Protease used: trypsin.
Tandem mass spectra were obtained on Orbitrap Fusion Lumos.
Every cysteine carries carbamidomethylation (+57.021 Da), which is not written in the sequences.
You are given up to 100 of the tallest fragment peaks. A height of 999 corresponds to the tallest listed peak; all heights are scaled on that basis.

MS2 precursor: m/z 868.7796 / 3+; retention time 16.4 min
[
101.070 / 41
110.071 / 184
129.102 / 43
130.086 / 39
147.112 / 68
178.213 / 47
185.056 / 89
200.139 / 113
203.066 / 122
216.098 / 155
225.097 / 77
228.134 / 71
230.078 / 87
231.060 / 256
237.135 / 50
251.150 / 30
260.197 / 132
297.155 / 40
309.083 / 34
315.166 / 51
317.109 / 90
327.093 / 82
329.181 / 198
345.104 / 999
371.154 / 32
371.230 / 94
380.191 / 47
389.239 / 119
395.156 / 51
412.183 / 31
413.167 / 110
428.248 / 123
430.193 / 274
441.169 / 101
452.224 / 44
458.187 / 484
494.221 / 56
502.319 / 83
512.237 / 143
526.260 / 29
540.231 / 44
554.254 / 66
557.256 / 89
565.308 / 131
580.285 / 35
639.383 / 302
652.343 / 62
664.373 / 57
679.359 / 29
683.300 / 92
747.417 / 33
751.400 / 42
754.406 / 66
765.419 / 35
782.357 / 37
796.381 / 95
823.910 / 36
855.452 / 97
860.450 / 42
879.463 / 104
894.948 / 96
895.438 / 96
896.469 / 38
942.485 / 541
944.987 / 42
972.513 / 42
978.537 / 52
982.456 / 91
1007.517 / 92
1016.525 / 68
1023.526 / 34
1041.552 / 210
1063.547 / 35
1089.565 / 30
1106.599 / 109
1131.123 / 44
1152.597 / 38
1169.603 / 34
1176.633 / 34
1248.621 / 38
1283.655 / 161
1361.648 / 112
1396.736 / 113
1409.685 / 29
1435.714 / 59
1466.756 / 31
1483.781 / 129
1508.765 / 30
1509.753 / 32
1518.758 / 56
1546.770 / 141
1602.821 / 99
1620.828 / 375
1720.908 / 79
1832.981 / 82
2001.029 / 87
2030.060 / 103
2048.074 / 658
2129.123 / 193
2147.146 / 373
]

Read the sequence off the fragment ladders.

The precursor, m/z 868.7796 with charge state 3+, has neutral mass 2603.317 Da.

y-ion series, C-terminus onward, starting at 19.018 (water plus a proton):
y1 147.112: +128.094 = K
y2 260.197: +113.085 = L/I
y3 389.239: +129.042 = E
y4 502.319: +113.080 = L/I
y5 639.383: +137.064 = H
y6 754.406: +115.023 = D
y7 855.452: +101.046 = T
y8 942.485: +87.033 = S
y9 1041.552: +99.067 = V
y10 1169.603: +128.051 = Q
y11 1283.655: +114.052 = N
y12 1396.736: +113.081 = L/I
y13 1483.781: +87.045 = S
y14 1620.828: +137.047 = H
y16 1832.981: +212.153 = possibly L/I + V (order not shown)
y18 2048.074: +215.093 = possibly N + T, or Q + S (order not shown)
y19 2147.146: +99.072 = V
Delta (MH+ - last y): 457.18 = unidentified residues

b ladder (N-terminus first), start = proton (1.007):
b2 231.060: +230.053 = tentatively D + D
b3 345.104: +114.044 = N
b4 458.187: +113.083 = L/I
b5 557.256: +99.069 = V
b 1435.714: +878.458 = unidentified residues

What the steps support is {230.053}NLV{215.093}{212.153}HSLNQVSTDHLELK; they leave the rest open. L is written for L/I.

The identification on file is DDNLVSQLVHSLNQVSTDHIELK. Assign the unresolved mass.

The gap of 230.053 is DD, calculated 230.054.
The gap of 215.093 is SQ, calculated 215.091.
The gap of 212.153 is LV, calculated 212.152.
Its calculated mass is 2603.319 Da, and the precursor gives 2603.317.

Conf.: 99%
Peak labels:
101.070	Q immonium
110.071	H immonium
129.102	y1-H2O
130.086	y1-NH3
147.112	y1
200.139	internal-NL-CO
203.066	a2
216.098	internal-SQ
225.097	internal-HS
228.134	internal-NL
230.078	internal-DN
231.060	b2
237.135	internal-VH
251.150	internal-HI
260.197	y2
297.155	internal-VSQ-H2O
315.166	internal-VSQ
317.109	a3
327.093	b3-H2O
329.181	internal-SQL
345.104	b3
371.230	y3-H2O
380.191	internal-HIE
389.239	y3
428.248	internal-LVSQ
430.193	a4
441.169	internal-STDH
452.224	internal-HSLN
458.187	b4
502.319	y4
540.231	b5-NH3
557.256	b5
639.383	y5
754.406	y6
855.452	y7
860.450	y15 2+
942.485	y8
972.513	y17-NH3 2+
1041.552	y9
1152.597	y10-NH3
1169.603	y10
1283.655	y11
1396.736	y12
1435.714	b13
1466.756	y13-NH3
1483.781	y13
1602.821	y14-H2O
1620.828	y14
1832.981	y16
2030.060	y18-H2O
2048.074	y18
2129.123	y19-H2O
2147.146	y19